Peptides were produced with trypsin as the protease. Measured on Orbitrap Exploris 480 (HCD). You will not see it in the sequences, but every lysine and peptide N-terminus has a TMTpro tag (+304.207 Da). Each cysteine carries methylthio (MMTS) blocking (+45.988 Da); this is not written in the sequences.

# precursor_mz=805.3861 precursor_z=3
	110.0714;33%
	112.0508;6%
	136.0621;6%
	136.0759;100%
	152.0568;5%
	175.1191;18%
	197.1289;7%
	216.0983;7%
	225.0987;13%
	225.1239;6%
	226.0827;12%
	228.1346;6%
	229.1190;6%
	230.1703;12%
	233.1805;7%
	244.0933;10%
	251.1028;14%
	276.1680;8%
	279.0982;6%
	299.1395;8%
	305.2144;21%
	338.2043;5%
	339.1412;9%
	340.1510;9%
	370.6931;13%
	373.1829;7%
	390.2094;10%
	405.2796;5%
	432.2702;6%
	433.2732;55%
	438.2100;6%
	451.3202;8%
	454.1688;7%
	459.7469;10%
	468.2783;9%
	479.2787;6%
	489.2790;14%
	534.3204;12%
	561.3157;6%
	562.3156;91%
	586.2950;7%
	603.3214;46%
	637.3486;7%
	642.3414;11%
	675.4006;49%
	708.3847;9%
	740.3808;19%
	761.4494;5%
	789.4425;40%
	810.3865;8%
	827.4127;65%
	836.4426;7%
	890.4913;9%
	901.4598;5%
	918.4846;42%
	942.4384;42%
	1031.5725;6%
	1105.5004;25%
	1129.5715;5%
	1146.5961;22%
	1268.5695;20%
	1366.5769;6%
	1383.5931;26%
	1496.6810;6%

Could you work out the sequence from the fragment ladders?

Precursor m/z = 805.3861, charge = 3+, neutral mass = 2413.136 Da.

y series, read from the C-terminus, starting from water plus a proton (19.018):
y1 175.1191: +156.1013 = R
y2 276.1680: +101.0489 = T
y3 390.2094: +114.0414 = N
y4 489.2790: +99.0696 = V
y5 603.3214: +114.0424 = N
y6 740.3808: +137.0594 = H
y7 827.4127: +87.0319 = S
y8 942.4384: +115.0257 = D
y9 1105.5004: +163.0620 = Y
y10 1268.5695: +163.0691 = Y
y11 1383.5931: +115.0236 = D
y12 1496.6810: +113.0879 = L/I
The gap from the last y ion to the whole peptide (MH+) is 917.46, which corresponds to residues left unassigned

b fragments, read from the N-terminus, starting with one proton (1.007):
b1 433.2732: +432.2659 = Q with the terminal +304.21
b2 562.3156: +129.0424 = E
b3 675.4006: +113.0850 = L/I
b4 789.4425: +114.0419 = N
b5 918.4846: +129.0421 = E
b6 1031.5725: +113.0879 = L/I
b7 1146.5961: +115.0236 = D

Answer: the peptide is QELNELDYYDSHNVNTR, with calculated mass 2413.147 Da. These steps cannot tell L from I.

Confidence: almost certain
Peak annotations: imm(H) 110.0714; imm(Y) 136.0759; y1 175.1191; NT internal 216.0983; SH internal 225.0987; NE-H2O internal 226.0827; LN internal 228.1346; LD internal 229.1190; NE internal 244.0933; DY-CO internal 251.1028; y2 276.1680; DY internal 279.0982; intact tag 305.2144; SHN internal 339.1412; y6(2+) 370.6931; y3-NH3 373.1829; y3 390.2094; a1 405.2796; b1 433.2732; SHNV internal 438.2100; DSHN internal 454.1688; y4 489.2790; a2 534.3204; b2 562.3156; y5-NH3 586.2950; y5 603.3214; b3 675.4006; y6 740.3808; a4 761.4494; b4 789.4425; y7-NH3 810.3865; y7 827.4127; a5 890.4913; b5-NH3 901.4598; b5 918.4846; y8 942.4384; b6 1031.5725; y9 1105.5004; b7-NH3 1129.5715; b7 1146.5961; y10 1268.5695; y11-NH3 1366.5769; y11 1383.5931; y12 1496.6810